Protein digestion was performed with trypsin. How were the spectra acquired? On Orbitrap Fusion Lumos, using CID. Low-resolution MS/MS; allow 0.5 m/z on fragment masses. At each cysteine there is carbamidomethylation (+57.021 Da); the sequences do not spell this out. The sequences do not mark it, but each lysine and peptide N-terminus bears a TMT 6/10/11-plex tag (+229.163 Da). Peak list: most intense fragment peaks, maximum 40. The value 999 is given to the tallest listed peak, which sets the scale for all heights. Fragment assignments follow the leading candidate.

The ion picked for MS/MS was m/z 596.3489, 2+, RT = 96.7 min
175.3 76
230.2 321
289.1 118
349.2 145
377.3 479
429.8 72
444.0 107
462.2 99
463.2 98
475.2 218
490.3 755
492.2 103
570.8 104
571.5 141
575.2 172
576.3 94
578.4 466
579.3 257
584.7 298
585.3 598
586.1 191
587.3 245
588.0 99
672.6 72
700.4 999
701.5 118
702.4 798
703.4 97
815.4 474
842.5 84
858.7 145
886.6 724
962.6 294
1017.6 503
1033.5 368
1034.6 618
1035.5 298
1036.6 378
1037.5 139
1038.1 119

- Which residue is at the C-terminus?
  Arginine [R].

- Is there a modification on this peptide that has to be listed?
  No modifications to list.

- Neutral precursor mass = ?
  1190.683 Da [(m/z − 1.00728) × 2].

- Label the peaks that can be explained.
  175.3: y1
492.2: y3
702.4: y5
815.4: y6
377.3: b1
490.3: b2
700.4: b4
886.6: b5
1017.6: b6
289.1: y2-NH3
475.2: y3-NH3
349.2: a1
462.2: a2
672.6: a4
701.5: b4 isotope
703.4: y5 isotope

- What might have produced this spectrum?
  FLPLWMR
Probability: 99%